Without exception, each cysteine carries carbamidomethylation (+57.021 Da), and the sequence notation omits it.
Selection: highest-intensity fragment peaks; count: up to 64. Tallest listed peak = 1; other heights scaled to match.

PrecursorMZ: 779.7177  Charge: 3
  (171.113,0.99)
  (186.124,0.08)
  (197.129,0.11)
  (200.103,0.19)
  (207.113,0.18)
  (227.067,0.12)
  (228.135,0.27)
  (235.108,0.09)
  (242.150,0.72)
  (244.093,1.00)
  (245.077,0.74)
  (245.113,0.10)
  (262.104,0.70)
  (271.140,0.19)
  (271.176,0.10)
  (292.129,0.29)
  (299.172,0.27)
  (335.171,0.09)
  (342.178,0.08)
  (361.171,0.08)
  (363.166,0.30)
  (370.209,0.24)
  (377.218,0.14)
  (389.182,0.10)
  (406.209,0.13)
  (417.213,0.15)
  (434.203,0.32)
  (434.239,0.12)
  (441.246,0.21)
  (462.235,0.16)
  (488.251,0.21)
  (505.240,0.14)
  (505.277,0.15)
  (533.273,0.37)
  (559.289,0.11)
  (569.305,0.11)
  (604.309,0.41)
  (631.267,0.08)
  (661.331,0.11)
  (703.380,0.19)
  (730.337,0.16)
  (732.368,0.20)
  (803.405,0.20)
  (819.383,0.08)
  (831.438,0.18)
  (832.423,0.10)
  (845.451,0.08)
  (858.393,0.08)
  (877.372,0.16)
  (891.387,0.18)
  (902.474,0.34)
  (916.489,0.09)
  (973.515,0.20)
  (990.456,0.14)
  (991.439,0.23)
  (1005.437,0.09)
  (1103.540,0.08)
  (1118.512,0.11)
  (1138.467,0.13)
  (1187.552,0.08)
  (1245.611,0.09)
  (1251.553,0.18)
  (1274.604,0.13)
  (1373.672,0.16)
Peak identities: y2 +QD 262.104, y3 +V 361.171, y7 819.383, y9 +GD 991.439, y10 +M[+15.9949] 1138.467, y11 +L 1251.553, b2 +AV 171.113, b3 +A 242.150, b5 +YG 462.235, b6 +A 533.273, b7 +A 604.309, b8 +V 703.380, b9 +Q 831.438, b10 +A 902.474, b11 +A 973.515, y2-H2O 244.093, y2-NH3 245.077, y11-CH4SO 1187.552, a5 434.239, a6 505.277, internal QA 200.103, internal AY-CO 207.113, internal VQ 228.135, internal AY 235.108, internal QAA 271.140, internal AYG 292.129, internal AVQ 299.172, internal NVQ 342.178, internal AYGA 363.166, internal AAVQ 370.209
Proposed sequence: AVAYGAAVQAAILM[+15.9949]GDKSENVQD
Match probability: 99%
Theoretical neutral mass: 2336.1318 Da | Share of listed intensity explained: 67% | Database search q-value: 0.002 | Protein: Heat shock 70 kDa protein 1A (HSPA1A, P0DMV8) | Residues: 368-390 | Observed mass: 2336.131 Da | Peptide ends: one end was not made by the enzyme | Order taken from the database: A1-V2, Y4-G5, G15-D16, K17-N20, Q22-D23

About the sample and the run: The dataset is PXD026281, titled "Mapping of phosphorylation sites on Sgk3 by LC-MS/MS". The material is from Homo sapiens. Affinity- and ion-exchange-purified Sgk3 was reduced, alkylated with iodoacetamide, digested with GluC in urea/ammonium bicarbonate, and desalted on C18 stagetips. Nano-LC on a C18 column with a 60 min gradient, then data-dependent HCD on a Q Exactive HF or HF-X. Conditions of this sample: strain: HEK 293T cells (expression host); material: purified recombinant Sgk3 protein; extract: GluC digest. Protease for the digest: Glu-C. Processing: isotope clusters collapsed and converted to charge 1; other peaks left as measured.